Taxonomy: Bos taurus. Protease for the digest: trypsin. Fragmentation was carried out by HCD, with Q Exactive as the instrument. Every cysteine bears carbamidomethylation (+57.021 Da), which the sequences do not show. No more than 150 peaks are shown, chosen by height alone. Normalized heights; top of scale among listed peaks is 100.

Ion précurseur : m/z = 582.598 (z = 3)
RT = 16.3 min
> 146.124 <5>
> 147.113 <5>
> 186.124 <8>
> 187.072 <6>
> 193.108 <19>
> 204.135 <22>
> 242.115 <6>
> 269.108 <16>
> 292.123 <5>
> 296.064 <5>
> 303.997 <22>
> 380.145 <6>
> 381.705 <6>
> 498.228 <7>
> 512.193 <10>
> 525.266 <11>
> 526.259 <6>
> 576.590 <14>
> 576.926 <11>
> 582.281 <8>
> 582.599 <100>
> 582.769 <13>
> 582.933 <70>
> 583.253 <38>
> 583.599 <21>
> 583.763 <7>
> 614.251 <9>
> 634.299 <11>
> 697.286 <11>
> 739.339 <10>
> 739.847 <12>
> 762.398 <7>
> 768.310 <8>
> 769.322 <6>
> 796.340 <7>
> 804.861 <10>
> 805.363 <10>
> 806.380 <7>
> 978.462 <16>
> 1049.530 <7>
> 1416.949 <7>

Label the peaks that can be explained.
y1 +K	147.113
y2 +G	204.135
y6	634.299
y7 +K	762.398
y7^2	381.705
y9 +SE	978.462
y10 +A	1049.530
y10^2	525.266
y14^2	739.339
y15^2 +M	804.861
b2 +HM	269.108
b4 +EN	512.193
b5^2 +A	292.123
b6 +N	697.286
b7 +A	768.310
b11^2	614.251
y2-18	186.124
y15-17^2	796.340
b3-18	380.145
prec-18^3	576.590
prec^3	582.599
prec-18^3 13C	576.926
prec^3 13C	582.933
y14^2 13C	739.847
y15^2 13C	805.363

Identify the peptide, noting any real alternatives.
HMENANASEKN[+0.9840]ESVGK (fairly high, 95%)

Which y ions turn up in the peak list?
y1, y2, y6, y7, y9, y10, y14 and y15.

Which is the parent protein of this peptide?
LIM domain and actin binding 1 (LIMA1, A0A3Q1MSV9), residues 687 to 702.